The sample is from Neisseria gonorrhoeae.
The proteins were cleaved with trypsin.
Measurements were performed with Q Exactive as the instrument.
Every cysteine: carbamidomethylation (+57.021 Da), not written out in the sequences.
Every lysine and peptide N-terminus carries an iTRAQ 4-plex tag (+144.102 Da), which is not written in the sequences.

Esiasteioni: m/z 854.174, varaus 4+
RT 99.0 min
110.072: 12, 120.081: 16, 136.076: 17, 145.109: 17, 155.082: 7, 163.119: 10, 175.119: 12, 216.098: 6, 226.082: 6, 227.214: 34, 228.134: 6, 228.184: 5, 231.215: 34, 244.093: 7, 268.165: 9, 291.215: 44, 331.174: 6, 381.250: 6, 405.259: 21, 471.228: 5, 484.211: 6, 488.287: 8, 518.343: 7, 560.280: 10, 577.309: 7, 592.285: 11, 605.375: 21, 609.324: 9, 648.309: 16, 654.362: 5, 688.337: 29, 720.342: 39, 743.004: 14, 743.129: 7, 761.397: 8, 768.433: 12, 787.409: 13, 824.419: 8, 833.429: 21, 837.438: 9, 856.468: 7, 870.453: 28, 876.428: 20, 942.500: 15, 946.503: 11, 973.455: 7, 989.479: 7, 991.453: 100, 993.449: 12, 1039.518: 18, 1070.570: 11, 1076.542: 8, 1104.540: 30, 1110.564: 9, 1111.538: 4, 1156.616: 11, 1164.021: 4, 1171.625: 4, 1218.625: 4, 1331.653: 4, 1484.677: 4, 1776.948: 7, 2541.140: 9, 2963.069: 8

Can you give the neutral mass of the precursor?
From (m/z − 1.00728) × 4 we get 3412.667 Da.

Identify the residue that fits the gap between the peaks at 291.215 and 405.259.
Taking the difference yields 114.044, in agreement with asparagine (N), residue mass 114.043.

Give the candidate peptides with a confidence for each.
LTECLDDILNECPGLLQNTGASSYSINK - 0.99

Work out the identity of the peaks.
136.08 = immonium Y | 145.11 = intact tag | 155.08 = int PG | 216.10 = int NT | 226.08 = int NE-H2O | 228.13 = int LN | 244.09 = int NE | 268.17 = int PGL | 291.22 = y1 | 381.25 = int PGLL | 405.26 = y2 | 488.29 = b3 | 518.34 = y3 | 577.31 = y10-H2O++ | 605.38 = y4 | 648.31 = b4 | 761.40 = b5 | 768.43 = y5 | 876.43 = b6 | 942.50 = y7 | 973.46 = b7-H2O | 991.45 = b7 | 1070.57 = y9 | 1076.54 = a8 | 1104.54 = b8 | 1171.63 = y10 | 1331.65 = b10 | 1776.95 = y16-NH3

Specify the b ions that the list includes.
b3, b4, b5, b6, b7, b8 and b10.

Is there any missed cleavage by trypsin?
It has none.

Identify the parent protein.
DprA (ESCNG_160005, A0AB74EPA0), residues 284 to 311; number of other genes with the same peptide: 2.